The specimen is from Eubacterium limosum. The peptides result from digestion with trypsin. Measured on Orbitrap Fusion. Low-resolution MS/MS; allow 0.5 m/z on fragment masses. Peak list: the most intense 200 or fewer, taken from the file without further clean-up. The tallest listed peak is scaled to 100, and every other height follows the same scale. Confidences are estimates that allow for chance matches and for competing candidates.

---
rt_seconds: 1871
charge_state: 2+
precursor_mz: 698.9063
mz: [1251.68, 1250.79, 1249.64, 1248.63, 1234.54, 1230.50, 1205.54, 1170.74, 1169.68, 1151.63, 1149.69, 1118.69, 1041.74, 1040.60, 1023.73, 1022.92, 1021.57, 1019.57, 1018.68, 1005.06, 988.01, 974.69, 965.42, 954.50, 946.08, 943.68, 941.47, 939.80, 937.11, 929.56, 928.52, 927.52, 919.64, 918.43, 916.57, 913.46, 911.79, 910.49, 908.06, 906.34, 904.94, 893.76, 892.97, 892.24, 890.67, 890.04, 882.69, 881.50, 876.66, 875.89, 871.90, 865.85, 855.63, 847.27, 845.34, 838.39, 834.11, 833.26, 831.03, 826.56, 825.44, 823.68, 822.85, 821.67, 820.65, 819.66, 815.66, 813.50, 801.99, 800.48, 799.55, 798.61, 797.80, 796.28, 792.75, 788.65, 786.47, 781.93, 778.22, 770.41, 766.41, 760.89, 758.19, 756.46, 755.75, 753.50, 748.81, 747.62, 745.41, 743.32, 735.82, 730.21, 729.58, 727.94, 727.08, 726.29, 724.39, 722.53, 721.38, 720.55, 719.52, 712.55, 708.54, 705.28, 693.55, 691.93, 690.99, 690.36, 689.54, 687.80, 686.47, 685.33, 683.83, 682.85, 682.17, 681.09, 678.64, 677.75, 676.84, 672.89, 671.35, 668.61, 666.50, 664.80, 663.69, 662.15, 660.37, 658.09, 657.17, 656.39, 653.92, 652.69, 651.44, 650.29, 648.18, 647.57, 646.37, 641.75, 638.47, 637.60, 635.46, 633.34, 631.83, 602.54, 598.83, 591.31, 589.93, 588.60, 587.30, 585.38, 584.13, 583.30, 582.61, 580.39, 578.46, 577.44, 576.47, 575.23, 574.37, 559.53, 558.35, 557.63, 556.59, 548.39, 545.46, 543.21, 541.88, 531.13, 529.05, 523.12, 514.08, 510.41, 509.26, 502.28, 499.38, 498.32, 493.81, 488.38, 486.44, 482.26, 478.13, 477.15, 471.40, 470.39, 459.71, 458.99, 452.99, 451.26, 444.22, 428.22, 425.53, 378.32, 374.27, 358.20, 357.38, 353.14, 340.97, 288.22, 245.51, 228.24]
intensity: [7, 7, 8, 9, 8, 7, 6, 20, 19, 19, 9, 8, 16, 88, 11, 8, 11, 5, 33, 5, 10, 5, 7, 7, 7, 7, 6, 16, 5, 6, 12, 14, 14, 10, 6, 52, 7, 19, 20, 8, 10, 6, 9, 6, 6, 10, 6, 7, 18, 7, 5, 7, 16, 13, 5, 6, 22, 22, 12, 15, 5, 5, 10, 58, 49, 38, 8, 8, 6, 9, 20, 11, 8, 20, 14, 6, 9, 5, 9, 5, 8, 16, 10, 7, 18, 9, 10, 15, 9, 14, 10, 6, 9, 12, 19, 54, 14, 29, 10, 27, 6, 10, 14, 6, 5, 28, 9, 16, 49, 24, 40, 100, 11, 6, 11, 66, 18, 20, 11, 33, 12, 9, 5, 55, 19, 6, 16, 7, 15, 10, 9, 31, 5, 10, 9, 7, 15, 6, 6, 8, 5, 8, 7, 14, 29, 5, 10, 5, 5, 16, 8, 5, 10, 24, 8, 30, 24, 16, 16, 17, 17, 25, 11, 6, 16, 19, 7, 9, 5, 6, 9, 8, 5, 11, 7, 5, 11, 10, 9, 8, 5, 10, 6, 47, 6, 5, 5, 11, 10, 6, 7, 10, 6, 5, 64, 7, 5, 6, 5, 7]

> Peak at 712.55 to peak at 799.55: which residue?
Gap: 87.00 | Match: serine (S) | Residue mass: 87.03

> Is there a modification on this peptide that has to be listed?
Negative.

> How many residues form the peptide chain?
It has 12 residues.

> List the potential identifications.
VQEEILSQIPLK [0.99]

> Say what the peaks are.
228.24 → b2
357.38 → y3
358.20 → y3 iso1
470.39 → y4
471.40 → y4 iso1
486.44 → b4
580.39 → y5-H2O
685.33 → y6
686.47 → y6 iso1
689.54 → p-H2O 2+
712.55 → b6
798.61 → y7
799.55 → b7
800.48 → b7 iso1
910.49 → b8-NH3
927.52 → b8
1040.60 → y9 or b9
1169.68 → y10

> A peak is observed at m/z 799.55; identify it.
Identity of m/z 799.55: b7 - the first 7 residues (VQEEILS), charge 1+.

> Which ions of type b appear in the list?
b2, b4, b6, b7 and b8.

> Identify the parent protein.
3-oxoacyl-[acyl-carrier-protein] reductase (fabG, A0AAC9W4D5), residues 200 to 211 (other genes whose proteins hold it: 1).